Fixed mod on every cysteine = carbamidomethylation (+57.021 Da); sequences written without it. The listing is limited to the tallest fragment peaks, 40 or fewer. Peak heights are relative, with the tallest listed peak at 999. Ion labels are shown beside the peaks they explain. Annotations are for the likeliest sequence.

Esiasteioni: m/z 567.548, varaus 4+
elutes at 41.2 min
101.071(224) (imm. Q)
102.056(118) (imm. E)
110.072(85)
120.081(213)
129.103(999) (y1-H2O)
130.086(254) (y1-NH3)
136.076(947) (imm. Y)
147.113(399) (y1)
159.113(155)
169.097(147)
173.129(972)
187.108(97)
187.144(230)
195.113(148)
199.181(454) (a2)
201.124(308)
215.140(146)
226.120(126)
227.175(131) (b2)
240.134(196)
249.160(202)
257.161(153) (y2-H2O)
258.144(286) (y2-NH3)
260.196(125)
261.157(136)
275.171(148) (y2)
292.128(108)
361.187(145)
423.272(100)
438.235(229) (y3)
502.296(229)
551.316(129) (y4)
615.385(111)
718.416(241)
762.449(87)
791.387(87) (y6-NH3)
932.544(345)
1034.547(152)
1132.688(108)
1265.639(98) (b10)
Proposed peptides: {"LLM[+15.9949]DKDYIKEPPQELYQK": "90%"}
Mods: oxidation on M3 | Elemental formula: C103H163N23O32S | Theoretical neutral mass: 2266.1555 Da | Bonds covered: 6 of 17 | Source protein: Malate dehydrogenase (TPE_1890, S6A8T0) | Position in protein: 467-484 | Order taken from the database: M3-E10, P11-E14

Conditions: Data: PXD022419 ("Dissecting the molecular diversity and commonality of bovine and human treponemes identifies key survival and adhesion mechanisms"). Sample conditions: organism: Treponema pedis; material: cell pellet. The proteins underwent trypsin digestion. MS instrument: Q Exactive.